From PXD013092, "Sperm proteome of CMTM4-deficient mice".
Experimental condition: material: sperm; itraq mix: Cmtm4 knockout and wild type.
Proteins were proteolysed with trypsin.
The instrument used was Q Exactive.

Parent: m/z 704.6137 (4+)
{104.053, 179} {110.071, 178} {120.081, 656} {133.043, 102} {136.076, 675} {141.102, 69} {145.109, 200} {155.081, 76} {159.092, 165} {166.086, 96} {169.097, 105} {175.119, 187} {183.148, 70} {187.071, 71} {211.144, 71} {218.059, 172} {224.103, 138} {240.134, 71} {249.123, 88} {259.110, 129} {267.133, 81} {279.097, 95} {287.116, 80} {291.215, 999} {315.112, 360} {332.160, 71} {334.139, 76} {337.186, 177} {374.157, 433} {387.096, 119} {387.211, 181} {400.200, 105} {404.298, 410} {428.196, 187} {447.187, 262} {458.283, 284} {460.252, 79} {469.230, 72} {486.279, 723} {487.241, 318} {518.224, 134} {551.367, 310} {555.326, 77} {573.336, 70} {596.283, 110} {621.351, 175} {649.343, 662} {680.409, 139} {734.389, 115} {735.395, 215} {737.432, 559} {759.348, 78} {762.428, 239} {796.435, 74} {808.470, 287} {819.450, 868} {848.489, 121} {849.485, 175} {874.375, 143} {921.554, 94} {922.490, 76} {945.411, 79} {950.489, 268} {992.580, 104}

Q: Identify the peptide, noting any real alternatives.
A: [+144.1021]-GQGVYLGMPGC[+57.0215]LPAYDALAGEFIK[+144.1021], 0.99

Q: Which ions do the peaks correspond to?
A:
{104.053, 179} [imm(M)] {110.071, 178} [?] {120.081, 656} [imm(F)] {133.043, 102} [imm(C(cam))] {136.076, 675} [imm(Y)] {141.102, 69} [internal PA-CO] {145.109, 200} [intact tag] {155.081, 76} [internal PG] {159.092, 165} [?] {166.086, 96} [?] {169.097, 105} [internal PA] {175.119, 187} [?] {183.148, 70} [internal LP-CO] {187.071, 71} [internal DA] {211.144, 71} [internal LP] {218.059, 172} [internal GC[+57.0215]] {224.103, 138} [?] {240.134, 71} [?] {249.123, 88} [?] {259.110, 129} [?] {267.133, 81} [?] {279.097, 95} [internal YD] {287.116, 80} [?] {291.215, 999} [y1] {315.112, 360} [internal PGC[+57.0215]] {332.160, 71} [internal PAY] {334.139, 76} [internal GEF] {337.186, 177} [?] {374.157, 433} [?] {387.096, 119} [?] {387.211, 181} [b3] {400.200, 105} [?] {404.298, 410} [y2] {428.196, 187} [internal PGC[+57.0215]L] {447.187, 262} [internal PAYD] {458.283, 284} [a4] {460.252, 79} [?] {469.230, 72} [?] {486.279, 723} [b4] {487.241, 318} [?] {518.224, 134} [internal PAYDA] {551.367, 310} [y3] {555.326, 77} [?] {573.336, 70} [?] {596.283, 110} [internal PGC[+57.0215]LPA] {621.351, 175} [a5] {649.343, 662} [b5] {680.409, 139} [y4] {734.389, 115} [?] {735.395, 215} [?] {737.432, 559} [y5] {759.348, 78} [?] {762.428, 239} [b6] {796.435, 74} [?] {808.470, 287} [y6] {819.450, 868} [b7] {848.489, 121} [?] {849.485, 175} [?] {874.375, 143} [?] {921.554, 94} [y7] {922.490, 76} [a8] {945.411, 79} [?] {950.489, 268} [b8] {992.580, 104} [?]

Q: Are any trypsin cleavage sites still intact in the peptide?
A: No missed cleavages.